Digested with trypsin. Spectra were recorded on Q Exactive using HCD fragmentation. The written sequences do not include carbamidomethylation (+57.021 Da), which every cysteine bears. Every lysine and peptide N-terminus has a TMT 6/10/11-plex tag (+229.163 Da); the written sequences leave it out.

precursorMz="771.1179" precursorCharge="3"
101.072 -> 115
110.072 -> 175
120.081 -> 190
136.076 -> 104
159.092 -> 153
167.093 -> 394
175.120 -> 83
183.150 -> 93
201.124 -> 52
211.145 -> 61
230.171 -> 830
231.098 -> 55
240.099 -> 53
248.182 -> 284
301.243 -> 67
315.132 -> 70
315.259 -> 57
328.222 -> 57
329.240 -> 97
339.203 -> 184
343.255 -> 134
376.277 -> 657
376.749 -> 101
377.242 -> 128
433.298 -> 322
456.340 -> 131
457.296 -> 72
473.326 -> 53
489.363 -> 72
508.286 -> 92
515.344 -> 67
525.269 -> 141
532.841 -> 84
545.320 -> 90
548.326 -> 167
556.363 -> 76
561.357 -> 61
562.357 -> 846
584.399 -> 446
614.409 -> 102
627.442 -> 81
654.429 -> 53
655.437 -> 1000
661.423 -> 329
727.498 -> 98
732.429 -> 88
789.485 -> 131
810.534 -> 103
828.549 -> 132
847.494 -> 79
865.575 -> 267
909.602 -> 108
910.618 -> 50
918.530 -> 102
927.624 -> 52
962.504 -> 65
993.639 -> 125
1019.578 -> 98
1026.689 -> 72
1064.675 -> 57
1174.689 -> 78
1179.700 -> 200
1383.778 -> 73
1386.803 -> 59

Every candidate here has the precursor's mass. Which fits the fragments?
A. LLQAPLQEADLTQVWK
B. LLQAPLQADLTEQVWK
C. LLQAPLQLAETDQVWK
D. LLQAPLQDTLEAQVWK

Candidate B: LLQAPLQADLTEQVWK. Number of matched b and y ions: 10 for A, 14 for B, 10 for C and 10 for D.

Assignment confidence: 90%
Peak identities:
b4: 655.44
y2: 562.36
cleaved tag: 230.17
y1: 376.28
b3: 584.40
y3: 661.42
b6: 865.58
b9: 1179.70
PLQ internal: 339.20
imm(W): 159.09
PLQAD internal: 525.27
b1: 343.26
b2: 456.34
y4: 789.49
b7: 993.64
imm(Q): 101.07
y5: 918.53
y6: 1019.58
PL-CO internal: 183.15
a4: 627.44
QAD internal: 315.13
PL internal: 211.15
b8: 1064.68
a1: 315.26
TE internal: 231.10